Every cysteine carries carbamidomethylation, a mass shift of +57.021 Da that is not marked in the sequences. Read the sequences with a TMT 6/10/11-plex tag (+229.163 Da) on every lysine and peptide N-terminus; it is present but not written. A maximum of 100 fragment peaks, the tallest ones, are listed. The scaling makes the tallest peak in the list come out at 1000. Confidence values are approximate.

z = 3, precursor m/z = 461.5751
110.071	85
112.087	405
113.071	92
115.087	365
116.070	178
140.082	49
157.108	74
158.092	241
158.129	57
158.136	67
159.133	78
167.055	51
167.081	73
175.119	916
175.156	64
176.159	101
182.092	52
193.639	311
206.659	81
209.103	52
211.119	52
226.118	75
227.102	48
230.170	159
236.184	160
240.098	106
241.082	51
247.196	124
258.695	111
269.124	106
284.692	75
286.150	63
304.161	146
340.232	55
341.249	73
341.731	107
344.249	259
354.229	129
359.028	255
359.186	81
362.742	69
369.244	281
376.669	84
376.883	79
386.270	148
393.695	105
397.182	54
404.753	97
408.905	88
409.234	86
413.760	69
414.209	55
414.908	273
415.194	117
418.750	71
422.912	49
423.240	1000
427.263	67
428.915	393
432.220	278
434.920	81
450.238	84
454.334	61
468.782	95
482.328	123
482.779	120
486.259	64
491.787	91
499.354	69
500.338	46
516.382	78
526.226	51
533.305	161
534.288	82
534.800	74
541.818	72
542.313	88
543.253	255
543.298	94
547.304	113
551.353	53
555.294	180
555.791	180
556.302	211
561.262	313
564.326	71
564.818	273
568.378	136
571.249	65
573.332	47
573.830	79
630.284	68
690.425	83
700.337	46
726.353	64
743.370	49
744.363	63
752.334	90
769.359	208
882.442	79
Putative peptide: RLS[Phospho]REQER (0.99)
PTMs: phosphorylation on S3 | Molecular formula: C50[13C]4H97N19[15N]O20P | Theoretical neutral mass: 1381.7030 Da | Share of listed intensity explained: 35% | Bond coverage: 7 of 7 | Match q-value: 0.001 | Protein match: Serine/threonine-protein kinase MRCK gamma (CDC42BPG, Q6DT37) | Protein positions: 644-651 | Organism: Homo sapiens | Neutral mass: 1381.703 Da | Order taken from the database: none
Labelled peaks: 175.119 [y1]; 112.087 [Imm-R-NH3]; 428.915 [prec-H3PO4+++]; 561.262 [y4]; 193.639 [b1++]; 432.220 [y3]; 543.253 [y4-H2O]; 158.092 [y1-NH3]; 230.170 [whole tag]; 386.270 [b1]; 304.161 [y2]; 568.378 [b3-H3PO4]; 482.328 [b2-NH3]; 415.194 [y3-NH3]; 393.695 [y6-H3PO4++]; 450.238 [y7-H3PO4++]; 359.186 [y5++]; 284.692 [b3-H3PO4++]; 157.108 [y1-H2O]; 499.354 [b2]; 362.742 [b4-H3PO4++]; 427.263 [b5-H3PO4++]; 286.150 [y2-H2O]; 414.209 [y3-H2O]; 700.337 [y5-NH3]

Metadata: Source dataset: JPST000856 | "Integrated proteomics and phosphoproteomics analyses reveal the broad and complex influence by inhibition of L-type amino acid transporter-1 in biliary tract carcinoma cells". The analysed material came from Homo sapiens. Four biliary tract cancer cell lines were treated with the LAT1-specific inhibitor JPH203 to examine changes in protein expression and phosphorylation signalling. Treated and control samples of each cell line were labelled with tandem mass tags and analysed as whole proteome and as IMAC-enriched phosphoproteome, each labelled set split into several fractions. Conditions of this sample: strain: KKU-213; material: biliary tract cancer cells; extract: IMAC phosphopeptide enrichment. The peptides come from proteins digested with trypsin. Acquisition instrument: Q Exactive.